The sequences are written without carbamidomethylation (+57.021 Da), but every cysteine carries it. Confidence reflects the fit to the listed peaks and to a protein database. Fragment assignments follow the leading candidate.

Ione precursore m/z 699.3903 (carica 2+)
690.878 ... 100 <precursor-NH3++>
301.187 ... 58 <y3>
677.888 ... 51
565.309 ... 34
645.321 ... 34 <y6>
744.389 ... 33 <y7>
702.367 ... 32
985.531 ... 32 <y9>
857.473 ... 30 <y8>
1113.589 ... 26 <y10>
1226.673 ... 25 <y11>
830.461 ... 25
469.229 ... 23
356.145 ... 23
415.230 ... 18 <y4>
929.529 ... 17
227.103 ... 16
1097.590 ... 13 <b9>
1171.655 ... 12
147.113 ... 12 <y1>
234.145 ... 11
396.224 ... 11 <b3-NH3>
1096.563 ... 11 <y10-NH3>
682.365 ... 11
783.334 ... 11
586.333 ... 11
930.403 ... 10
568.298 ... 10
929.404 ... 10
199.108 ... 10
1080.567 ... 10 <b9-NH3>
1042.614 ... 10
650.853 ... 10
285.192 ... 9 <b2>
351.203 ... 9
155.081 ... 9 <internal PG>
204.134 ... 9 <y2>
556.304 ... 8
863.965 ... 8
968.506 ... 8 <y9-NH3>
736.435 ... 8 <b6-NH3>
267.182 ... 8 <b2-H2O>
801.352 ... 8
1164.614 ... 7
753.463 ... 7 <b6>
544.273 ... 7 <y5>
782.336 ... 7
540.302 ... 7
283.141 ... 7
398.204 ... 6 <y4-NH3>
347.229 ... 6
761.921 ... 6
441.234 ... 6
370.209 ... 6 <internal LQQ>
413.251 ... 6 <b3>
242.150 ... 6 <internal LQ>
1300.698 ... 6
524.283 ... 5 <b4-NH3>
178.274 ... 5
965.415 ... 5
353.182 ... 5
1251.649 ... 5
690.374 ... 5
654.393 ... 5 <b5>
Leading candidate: [Carbamyl]-KLQQLVTENPGK, probability 90%
Modifications: carbamylation on the N-terminus | Calculated mass: 1396.7674 Da | Precursor error: -1.0 ppm | Cleavages seen: 11 of 11 | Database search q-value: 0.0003 | Neutral mass: 1396.766 Da | Order not fixed by the main ion series: none

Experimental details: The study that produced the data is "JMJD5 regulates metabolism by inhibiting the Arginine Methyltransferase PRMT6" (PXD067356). The study's record names Homo sapiens and Mus musculus. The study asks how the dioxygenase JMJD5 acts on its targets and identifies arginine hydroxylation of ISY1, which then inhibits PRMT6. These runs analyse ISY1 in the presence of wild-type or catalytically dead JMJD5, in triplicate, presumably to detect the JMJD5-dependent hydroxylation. Sample conditions: genotype: JMJD5 catalytically dead mutant. Proteolysis was carried out with trypsin. Data were collected with HCD fragmentation on Orbitrap Fusion Lumos.